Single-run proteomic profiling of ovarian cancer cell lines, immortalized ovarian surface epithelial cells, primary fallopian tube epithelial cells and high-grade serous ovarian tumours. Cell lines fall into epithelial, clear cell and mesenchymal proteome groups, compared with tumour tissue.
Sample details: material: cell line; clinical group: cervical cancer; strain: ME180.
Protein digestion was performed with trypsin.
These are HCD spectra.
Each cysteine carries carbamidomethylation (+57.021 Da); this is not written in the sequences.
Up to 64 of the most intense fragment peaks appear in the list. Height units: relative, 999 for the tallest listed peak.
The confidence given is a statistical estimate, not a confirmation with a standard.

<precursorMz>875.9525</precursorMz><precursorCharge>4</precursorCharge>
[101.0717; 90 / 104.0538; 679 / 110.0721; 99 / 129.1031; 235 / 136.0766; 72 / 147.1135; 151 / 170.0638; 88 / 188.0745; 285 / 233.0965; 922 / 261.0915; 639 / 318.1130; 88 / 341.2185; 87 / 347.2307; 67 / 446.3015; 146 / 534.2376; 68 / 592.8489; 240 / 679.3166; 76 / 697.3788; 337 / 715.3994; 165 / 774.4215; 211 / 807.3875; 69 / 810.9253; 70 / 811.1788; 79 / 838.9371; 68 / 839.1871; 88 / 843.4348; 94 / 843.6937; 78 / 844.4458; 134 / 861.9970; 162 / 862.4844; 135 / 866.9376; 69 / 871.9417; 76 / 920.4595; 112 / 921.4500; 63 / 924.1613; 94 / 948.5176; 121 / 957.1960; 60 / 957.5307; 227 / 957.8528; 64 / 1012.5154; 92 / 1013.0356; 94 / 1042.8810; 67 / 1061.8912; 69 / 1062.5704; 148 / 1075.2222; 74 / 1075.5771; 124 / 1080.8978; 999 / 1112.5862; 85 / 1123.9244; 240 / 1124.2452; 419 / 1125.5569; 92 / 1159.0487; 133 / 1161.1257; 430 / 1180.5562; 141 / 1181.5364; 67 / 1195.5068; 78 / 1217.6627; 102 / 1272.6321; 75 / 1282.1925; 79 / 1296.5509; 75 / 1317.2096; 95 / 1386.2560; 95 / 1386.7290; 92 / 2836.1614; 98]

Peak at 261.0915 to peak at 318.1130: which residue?
A difference of 57.0215 is observed; it matches glycine (G), residue mass 57.0215.

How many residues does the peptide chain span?
34 residues.

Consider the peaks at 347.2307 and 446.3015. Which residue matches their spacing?
For a gap of 99.0708, the match is valine (V), with residue mass 99.0684.

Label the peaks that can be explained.
147.1135,y1+ +K
347.2307,y3+ +SL
446.3015,y4+ +V
715.3994,y7+ +GPD
844.4458,y8+ +E
957.5307,y9+ +L
592.8489,y11++ +VK
861.9970,y16++
1112.5862,y21++
1161.1257,y22++ +P
774.4215,y22+++
1217.6627,y23++ +L
1317.2096,y25++ +AQ
924.1613,y26+++ +H
957.1960,y27+++ +V
1042.8810,y30+++ +GAE
1061.8912,y31+++ +G
1080.8978,y32+++ +G
810.9253,y32++++
1123.9244,y33+++ +E
261.0915,b2+ +ME
318.1130,b3+ +G
534.2376,b11++
1180.5562,b12+ +L
1159.0487,b23++
1272.6321,b25++ +VK
129.1031,y1-H2O+
697.3788,y7-H2O+
233.0965,a2+
101.0717,imm. Q
104.0538,imm. M
110.0721,imm. H
811.1788,y32++++ iso1

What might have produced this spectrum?
MEGGGAEVHAQLPSLEGDLRGPDVKLEGPDVSLK (99%)